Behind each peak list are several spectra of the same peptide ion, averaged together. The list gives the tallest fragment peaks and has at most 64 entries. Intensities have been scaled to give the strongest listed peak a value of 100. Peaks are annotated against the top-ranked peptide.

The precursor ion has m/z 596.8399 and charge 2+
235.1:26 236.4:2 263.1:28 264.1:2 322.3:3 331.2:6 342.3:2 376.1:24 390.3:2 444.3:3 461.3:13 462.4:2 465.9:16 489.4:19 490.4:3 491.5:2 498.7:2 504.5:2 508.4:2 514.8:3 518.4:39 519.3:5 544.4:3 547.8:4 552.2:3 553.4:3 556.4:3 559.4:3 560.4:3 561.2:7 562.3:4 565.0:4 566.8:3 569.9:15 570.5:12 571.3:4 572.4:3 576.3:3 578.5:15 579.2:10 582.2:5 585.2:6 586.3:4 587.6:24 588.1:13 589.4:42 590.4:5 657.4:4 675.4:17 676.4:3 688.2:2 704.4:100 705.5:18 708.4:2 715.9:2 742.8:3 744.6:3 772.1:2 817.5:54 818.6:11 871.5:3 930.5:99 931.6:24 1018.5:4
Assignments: y_6 at 704.4 | y_8 at 930.5 | y_7 at 817.5 | y_5 at 589.4 | y_4 at 518.4 | b_2 at 263.1 | a_2 at 235.1 | b_3 at 376.1 | y_8 isotope at 931.6 | b_4 at 489.4 | y_6 isotope at 705.5 | b_6 at 675.4 | y_8++ at 465.9 | a_4 at 461.3 | precursor-H2O++ at 588.1 | y_7 isotope at 818.6 | y_4 isotope at 519.3 | y_5 isotope at 590.4 | b_9 at 1018.5 | b_6-H2O at 657.4 | b_6 isotope at 676.4 | b_4 isotope at 490.4 | y_2 at 322.3 | b_8 at 871.5
Top hit: YVLLDAPVFR (confidence 0.99)
Modifications: none
Elemental formula: C58H89N13O14
Intensity explained: 75%
Backbone bonds with an ion: 7 of 9
From protein: Cell wall alpha-1,3-glucan synthase ags1 (ags1, Q9USK8)
Residues: 1227-1236
Protein's organism: Schizosaccharomyces pombe
Order not shown by the fragments: Y1-V2, P7-V8

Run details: In terms of species, the sample is from Schizosaccharomyces pombe. Fragmentation mode: CID. Low-resolution MS/MS; allow 0.5 m/z on fragment masses.